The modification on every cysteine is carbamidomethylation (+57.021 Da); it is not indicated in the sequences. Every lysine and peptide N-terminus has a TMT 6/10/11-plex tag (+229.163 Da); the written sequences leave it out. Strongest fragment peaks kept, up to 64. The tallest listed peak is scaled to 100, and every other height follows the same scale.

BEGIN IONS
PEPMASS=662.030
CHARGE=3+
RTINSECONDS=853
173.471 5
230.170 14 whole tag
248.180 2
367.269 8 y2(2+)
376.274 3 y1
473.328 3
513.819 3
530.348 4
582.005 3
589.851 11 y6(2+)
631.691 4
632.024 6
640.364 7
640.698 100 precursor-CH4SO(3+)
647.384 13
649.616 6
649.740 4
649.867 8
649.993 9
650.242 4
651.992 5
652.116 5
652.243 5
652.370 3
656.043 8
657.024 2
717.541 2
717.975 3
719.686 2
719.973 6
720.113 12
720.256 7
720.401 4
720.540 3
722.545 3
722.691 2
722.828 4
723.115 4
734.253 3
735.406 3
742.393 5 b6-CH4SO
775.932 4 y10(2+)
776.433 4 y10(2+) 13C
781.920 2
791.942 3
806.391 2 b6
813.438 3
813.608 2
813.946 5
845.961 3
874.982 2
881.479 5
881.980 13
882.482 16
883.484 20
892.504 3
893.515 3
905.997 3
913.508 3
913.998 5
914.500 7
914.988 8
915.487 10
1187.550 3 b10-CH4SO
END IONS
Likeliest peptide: GM[Oxidation]GSIDAMQDKK 0.90
Modifications: oxidation on M2
Formula: C75[13C]12H149N18[15N]3O26S2
Calculated mass: 1983.0738 Da
Backbone bonds with an ion: 4 of 11
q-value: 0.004
From protein: Inosine-5'-monophosphate dehydrogenase (CTHT_0060430, G0SF13)
Protein positions: 430-441
Species: Chaetomium thermophilum
Observed mass: 1983.068 Da

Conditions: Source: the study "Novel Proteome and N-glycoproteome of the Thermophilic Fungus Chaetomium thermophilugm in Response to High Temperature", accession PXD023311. Sample from Thermochaetoides thermophila. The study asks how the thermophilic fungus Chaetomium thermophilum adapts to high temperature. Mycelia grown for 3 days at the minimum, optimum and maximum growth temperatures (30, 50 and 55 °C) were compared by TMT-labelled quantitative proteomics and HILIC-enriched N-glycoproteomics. Sample conditions: strain: CGMCC 3.17990; material: mycelium; medium: CCM medium; time: 3 days growth; temperature: 30, 50 and 55 °C mixed in one TMT set; fraction: 2. Protease used: trypsin. Acquisition: HCD on Q Exactive Plus.